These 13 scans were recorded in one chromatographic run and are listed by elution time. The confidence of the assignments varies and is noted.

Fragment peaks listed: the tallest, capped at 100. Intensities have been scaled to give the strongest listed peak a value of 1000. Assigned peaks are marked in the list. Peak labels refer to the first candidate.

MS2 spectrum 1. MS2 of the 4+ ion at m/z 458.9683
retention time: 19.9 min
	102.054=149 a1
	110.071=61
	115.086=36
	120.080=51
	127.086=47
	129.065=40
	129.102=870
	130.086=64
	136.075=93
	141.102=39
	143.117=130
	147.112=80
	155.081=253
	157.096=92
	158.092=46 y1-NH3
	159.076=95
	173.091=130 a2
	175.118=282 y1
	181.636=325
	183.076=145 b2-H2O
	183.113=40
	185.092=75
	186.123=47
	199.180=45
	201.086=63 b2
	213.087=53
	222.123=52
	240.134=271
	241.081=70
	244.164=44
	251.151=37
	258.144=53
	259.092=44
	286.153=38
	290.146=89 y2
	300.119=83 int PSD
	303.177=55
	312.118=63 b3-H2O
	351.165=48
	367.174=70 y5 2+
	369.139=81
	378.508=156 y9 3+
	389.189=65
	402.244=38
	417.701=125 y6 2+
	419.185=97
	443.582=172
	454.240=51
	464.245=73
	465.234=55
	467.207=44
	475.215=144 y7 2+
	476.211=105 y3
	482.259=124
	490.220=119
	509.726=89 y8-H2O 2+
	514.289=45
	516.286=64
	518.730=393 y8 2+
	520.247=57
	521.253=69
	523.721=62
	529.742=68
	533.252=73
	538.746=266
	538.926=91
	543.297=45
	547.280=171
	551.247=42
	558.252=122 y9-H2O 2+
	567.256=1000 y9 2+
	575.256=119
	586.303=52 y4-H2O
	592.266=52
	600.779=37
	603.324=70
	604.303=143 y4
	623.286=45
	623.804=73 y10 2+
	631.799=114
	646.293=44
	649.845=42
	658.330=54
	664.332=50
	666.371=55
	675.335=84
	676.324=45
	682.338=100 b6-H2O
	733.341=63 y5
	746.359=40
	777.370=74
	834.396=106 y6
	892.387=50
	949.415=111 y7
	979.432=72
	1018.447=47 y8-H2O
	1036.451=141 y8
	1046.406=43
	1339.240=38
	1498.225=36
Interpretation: EAEEKLPSDTEKE(cam)DR (0.35) / EAEEKLPSDTE(cam)KEDR (0.20) / EAEEKLPSDTEK(cam)EDR (0.15) / EAEEKLPSD(cam)TEKEDR (0.05) / something else (0.25)

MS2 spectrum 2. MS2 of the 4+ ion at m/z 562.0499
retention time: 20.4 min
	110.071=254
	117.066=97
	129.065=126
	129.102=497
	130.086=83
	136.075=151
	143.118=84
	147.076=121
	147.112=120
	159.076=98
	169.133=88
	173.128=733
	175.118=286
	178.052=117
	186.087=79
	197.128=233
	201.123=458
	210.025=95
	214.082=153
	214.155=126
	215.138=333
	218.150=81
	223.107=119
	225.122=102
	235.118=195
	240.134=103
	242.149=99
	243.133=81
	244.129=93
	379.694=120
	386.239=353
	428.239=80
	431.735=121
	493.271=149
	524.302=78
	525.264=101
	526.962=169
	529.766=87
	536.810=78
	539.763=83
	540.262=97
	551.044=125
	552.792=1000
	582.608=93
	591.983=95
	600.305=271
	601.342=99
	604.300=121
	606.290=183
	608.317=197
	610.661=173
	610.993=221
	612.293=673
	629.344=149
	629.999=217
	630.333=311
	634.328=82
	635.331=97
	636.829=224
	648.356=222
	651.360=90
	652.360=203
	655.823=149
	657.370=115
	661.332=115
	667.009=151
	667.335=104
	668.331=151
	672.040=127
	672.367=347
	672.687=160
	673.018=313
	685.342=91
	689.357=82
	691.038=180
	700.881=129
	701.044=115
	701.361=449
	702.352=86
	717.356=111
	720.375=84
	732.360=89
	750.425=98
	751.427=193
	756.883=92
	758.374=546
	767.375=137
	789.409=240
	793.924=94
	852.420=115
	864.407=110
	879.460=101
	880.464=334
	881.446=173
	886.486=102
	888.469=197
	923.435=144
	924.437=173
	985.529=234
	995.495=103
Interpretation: no peptide assigned

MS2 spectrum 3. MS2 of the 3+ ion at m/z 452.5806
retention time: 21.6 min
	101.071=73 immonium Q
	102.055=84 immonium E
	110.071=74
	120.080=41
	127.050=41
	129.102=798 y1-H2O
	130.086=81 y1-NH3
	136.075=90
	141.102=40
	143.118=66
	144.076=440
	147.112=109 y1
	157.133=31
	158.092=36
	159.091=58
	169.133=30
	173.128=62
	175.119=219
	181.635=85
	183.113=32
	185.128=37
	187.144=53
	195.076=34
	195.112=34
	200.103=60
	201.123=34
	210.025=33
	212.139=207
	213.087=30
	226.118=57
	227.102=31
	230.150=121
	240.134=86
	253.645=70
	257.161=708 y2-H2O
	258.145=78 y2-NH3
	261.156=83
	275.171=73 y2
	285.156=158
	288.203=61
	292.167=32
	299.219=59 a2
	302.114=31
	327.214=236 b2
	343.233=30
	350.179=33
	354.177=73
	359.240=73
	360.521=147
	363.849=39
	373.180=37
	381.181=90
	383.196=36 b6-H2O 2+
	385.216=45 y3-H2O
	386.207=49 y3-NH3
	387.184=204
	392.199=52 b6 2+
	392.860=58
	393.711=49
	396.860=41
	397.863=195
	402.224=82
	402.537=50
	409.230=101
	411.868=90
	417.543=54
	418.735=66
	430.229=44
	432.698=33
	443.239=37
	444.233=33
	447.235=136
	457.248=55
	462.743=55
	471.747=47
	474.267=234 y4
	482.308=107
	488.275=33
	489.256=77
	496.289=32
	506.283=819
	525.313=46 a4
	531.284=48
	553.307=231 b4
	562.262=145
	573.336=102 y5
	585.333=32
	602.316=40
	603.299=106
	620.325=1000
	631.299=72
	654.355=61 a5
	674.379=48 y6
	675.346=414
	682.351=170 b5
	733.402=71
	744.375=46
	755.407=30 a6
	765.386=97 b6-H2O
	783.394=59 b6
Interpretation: (cam)-RLPEETVAQQK (0.60) / something else (0.40)

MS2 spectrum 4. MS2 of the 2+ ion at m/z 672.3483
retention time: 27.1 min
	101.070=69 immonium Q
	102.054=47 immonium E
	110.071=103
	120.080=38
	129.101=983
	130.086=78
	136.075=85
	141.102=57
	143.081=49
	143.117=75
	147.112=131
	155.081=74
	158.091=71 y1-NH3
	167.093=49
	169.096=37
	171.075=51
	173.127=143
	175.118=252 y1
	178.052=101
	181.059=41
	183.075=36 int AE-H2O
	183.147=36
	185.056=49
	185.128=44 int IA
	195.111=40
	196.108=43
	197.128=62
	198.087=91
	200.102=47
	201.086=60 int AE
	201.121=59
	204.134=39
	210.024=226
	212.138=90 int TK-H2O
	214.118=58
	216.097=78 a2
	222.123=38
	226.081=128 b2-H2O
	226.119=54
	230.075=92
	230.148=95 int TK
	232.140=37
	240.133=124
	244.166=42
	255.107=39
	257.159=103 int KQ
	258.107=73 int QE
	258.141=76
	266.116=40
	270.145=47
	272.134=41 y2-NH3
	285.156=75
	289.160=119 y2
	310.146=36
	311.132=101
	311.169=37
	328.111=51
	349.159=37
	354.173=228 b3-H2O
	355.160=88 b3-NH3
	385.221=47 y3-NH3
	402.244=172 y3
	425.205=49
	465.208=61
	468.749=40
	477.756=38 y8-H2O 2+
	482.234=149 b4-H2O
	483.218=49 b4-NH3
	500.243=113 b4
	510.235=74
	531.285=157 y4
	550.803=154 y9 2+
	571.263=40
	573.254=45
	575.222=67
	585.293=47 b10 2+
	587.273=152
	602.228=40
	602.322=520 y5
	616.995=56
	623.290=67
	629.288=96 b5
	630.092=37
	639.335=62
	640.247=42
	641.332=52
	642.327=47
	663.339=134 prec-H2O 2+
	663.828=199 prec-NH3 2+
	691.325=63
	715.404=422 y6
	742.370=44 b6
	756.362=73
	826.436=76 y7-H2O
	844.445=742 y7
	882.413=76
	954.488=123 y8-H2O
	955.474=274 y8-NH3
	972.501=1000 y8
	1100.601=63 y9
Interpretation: (fo)-NTKQEIAEINR (0.90)

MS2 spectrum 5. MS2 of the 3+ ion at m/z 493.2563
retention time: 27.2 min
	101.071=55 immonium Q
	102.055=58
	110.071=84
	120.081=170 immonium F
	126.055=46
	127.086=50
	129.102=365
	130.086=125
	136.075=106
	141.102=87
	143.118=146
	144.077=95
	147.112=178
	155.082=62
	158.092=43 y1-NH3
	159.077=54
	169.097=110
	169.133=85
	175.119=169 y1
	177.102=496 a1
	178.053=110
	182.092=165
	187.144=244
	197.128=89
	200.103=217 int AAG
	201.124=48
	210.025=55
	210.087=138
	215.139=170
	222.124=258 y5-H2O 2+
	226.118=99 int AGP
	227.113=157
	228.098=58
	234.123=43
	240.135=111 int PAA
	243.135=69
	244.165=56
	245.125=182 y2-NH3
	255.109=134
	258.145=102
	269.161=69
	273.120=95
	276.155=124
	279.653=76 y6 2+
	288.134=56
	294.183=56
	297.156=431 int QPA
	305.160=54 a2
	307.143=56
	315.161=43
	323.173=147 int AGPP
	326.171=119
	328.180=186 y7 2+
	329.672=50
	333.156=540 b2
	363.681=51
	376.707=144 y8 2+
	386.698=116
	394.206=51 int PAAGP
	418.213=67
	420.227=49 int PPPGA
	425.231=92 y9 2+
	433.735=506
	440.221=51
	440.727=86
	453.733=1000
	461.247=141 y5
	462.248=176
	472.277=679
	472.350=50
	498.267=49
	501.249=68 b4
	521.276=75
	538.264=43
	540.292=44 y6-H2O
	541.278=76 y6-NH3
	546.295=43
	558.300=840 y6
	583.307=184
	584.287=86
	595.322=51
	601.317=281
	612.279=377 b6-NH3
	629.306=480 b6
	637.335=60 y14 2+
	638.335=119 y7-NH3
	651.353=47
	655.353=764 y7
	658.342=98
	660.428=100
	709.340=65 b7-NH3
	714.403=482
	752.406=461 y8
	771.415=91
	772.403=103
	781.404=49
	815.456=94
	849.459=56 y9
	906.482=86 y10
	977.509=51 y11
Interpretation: (cam)-FQPAAGPPPPGAASR (0.70) / something else (0.30)

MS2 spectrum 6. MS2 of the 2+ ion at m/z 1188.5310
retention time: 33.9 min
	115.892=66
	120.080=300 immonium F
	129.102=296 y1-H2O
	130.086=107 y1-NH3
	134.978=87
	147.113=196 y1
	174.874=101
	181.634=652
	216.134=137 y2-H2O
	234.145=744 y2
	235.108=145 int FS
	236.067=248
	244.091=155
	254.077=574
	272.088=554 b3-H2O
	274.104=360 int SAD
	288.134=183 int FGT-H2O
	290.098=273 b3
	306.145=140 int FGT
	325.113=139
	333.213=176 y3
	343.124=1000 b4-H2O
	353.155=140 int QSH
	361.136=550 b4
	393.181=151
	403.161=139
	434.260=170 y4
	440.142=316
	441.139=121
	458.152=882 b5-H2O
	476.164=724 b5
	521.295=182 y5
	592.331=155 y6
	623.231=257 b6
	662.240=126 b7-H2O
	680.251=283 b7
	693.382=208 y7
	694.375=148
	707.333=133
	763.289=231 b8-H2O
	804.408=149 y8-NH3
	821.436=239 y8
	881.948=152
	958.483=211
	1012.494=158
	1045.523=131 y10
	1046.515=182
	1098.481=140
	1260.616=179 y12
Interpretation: (fo)-SSSADFGTFSTSQSHQTASTVSK (0.90)

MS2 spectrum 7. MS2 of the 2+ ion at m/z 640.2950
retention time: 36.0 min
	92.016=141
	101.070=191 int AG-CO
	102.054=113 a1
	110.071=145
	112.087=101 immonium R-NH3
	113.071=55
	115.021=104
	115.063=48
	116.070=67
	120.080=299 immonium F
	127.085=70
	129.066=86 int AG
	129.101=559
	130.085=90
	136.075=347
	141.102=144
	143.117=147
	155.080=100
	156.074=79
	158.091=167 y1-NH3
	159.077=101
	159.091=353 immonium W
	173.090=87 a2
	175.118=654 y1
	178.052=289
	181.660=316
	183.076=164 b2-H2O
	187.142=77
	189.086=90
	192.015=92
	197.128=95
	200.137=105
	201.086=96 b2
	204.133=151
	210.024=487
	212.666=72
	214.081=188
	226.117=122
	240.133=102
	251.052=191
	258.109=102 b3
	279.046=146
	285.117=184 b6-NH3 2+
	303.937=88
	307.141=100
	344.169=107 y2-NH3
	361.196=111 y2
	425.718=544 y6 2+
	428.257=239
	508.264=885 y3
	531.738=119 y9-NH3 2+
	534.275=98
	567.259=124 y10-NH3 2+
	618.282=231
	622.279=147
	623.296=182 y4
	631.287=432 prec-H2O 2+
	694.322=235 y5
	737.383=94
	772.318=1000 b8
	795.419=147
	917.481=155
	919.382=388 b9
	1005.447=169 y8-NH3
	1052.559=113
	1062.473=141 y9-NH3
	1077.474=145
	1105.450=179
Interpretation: (fo)-TAGGDRADFWR (0.85) / something else (0.15)

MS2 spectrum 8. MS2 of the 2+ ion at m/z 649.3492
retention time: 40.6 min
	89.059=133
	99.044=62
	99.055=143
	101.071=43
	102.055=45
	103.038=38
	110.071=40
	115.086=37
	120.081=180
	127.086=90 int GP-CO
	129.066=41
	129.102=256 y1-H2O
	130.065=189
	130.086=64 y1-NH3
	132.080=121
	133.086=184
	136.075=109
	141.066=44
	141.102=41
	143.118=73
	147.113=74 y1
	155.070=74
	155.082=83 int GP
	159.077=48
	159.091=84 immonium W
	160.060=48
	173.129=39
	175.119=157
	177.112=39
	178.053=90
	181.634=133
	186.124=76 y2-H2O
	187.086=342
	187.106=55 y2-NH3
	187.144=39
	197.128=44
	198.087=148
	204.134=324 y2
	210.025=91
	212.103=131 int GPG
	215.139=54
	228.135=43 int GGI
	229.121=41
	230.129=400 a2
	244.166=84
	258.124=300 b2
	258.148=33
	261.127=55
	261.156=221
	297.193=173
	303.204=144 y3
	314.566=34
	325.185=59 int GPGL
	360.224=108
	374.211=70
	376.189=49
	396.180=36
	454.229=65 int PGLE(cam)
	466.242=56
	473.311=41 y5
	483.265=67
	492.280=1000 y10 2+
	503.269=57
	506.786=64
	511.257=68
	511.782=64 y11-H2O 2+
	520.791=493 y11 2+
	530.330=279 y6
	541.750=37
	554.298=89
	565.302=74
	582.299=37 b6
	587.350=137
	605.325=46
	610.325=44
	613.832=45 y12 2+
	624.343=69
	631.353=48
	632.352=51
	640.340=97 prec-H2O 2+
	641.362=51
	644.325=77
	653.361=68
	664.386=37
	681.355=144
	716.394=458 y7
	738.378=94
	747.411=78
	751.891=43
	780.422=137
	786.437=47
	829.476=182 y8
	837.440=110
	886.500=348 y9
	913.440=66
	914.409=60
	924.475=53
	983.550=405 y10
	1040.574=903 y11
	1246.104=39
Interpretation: AWGPGLE(cam)GGIVGK (0.55) / something else (0.45)

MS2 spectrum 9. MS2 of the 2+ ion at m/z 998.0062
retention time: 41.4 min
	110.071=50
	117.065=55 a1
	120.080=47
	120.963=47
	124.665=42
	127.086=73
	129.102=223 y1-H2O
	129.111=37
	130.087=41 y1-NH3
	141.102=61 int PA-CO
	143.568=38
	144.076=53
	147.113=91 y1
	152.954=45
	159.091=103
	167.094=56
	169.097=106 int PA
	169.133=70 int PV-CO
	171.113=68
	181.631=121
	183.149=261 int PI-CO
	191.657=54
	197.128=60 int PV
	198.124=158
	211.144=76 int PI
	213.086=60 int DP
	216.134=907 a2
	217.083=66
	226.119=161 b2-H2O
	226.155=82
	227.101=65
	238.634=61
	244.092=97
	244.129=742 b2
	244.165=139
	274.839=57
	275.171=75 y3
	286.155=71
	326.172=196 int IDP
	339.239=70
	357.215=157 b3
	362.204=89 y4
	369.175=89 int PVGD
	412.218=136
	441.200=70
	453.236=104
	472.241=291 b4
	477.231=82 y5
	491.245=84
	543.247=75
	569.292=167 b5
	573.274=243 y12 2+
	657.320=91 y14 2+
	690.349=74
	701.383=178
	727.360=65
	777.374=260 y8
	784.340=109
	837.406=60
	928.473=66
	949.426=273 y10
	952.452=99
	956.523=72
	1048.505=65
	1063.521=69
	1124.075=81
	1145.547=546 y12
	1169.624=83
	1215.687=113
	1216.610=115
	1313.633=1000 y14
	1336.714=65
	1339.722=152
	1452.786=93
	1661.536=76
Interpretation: (cam)-SVIDPIPAPVGDSNVDSGAK (0.75) / something else (0.25)

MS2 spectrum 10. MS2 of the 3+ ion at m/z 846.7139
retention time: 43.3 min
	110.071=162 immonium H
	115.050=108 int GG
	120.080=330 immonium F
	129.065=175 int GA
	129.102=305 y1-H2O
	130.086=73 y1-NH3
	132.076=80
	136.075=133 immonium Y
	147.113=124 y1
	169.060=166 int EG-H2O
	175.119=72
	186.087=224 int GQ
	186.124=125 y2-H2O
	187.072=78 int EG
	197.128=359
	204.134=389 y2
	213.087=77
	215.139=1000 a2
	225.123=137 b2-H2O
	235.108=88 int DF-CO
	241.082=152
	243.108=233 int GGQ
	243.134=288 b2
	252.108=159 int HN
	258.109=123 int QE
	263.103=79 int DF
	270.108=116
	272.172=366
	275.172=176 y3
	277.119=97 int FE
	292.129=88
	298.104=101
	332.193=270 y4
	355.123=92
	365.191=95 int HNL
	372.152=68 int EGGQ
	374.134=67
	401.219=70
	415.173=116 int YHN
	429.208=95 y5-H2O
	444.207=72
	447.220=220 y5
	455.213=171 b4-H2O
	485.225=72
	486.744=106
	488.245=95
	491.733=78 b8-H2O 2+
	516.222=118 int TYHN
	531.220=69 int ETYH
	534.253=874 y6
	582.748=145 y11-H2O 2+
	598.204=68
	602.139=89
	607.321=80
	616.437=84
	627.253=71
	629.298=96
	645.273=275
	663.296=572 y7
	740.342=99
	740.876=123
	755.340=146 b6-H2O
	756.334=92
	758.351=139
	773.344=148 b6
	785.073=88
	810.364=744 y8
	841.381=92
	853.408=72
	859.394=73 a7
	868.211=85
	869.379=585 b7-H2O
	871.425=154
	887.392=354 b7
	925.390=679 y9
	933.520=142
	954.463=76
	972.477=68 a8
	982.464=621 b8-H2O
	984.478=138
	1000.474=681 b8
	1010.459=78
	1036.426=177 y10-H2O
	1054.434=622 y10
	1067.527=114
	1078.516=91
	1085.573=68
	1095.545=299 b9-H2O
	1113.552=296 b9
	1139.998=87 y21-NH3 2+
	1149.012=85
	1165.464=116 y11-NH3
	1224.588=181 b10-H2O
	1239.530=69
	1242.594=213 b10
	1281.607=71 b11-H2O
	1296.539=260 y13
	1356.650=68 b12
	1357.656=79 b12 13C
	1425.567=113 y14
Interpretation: EIETYHNLLEGGQEDFESS(fo)GAGK (0.90)

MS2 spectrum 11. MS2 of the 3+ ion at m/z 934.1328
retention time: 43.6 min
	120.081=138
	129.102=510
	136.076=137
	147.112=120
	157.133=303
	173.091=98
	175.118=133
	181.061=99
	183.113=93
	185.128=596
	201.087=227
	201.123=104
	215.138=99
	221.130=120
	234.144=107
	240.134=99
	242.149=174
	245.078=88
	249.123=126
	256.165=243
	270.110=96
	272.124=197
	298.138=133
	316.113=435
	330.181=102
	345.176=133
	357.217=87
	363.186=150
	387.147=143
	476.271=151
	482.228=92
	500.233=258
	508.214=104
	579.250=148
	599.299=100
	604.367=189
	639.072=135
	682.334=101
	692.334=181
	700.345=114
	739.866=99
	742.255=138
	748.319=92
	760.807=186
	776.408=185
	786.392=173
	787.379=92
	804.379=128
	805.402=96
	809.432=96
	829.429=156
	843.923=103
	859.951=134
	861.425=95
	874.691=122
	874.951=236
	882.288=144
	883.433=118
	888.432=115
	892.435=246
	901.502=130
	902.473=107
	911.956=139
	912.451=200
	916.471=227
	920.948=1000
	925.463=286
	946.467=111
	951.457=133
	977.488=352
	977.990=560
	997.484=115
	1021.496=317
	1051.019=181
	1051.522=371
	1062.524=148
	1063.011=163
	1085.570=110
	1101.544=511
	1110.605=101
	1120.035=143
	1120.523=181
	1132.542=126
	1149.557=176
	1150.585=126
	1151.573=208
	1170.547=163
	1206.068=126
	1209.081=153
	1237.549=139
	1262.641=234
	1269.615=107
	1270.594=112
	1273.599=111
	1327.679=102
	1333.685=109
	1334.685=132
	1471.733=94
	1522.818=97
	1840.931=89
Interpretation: not identified

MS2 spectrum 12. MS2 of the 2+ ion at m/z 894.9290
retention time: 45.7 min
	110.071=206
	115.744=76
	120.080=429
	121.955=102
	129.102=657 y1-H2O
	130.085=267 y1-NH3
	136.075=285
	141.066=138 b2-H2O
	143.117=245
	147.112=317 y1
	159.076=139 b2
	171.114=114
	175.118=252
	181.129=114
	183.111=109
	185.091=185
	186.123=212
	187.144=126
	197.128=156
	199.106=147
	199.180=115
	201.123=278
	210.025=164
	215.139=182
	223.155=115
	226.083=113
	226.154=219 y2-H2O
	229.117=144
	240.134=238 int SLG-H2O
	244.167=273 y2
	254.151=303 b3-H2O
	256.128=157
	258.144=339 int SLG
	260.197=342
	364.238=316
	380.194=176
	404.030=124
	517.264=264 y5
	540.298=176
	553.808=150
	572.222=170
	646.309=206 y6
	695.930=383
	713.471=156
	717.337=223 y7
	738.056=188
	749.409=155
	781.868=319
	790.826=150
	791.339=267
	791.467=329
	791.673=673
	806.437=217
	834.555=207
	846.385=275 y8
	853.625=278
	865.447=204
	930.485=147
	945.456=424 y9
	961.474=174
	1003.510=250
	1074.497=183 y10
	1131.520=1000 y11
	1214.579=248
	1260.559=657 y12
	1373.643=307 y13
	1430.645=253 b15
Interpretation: ASLGSLEGEVEAEASS(fo)PK (0.45) / ASLGSLEGEVEAEAS(fo)SPK (0.45)

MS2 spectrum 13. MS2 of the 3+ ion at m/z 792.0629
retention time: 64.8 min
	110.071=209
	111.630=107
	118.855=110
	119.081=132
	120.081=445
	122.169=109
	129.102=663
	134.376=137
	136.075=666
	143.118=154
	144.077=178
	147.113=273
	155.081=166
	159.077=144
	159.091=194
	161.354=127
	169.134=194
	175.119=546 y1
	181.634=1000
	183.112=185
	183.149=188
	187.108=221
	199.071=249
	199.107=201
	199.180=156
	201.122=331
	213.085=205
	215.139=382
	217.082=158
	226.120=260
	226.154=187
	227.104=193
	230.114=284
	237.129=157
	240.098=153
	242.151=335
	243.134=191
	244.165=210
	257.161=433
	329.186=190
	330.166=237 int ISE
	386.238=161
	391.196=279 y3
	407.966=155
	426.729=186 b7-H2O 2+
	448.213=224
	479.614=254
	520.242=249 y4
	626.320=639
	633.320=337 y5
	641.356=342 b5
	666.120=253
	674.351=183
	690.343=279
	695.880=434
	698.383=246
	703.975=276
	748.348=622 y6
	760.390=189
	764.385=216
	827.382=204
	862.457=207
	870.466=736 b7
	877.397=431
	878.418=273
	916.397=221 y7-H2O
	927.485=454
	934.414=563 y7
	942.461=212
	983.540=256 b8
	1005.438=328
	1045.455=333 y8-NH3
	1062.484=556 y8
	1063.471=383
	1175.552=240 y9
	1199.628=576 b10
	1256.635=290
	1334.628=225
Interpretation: IRELETQISELQE(cam)DLESER (0.70) / something else (0.30)

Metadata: In terms of species, the sample is from Mus musculus. Conditions of this sample: material: keratinocytes; genotype: Cre-inducible TurboID-MAP3K1 transgenic. The proteins were cleaved with trypsin. Instrument: Orbitrap Eclipse, HCD.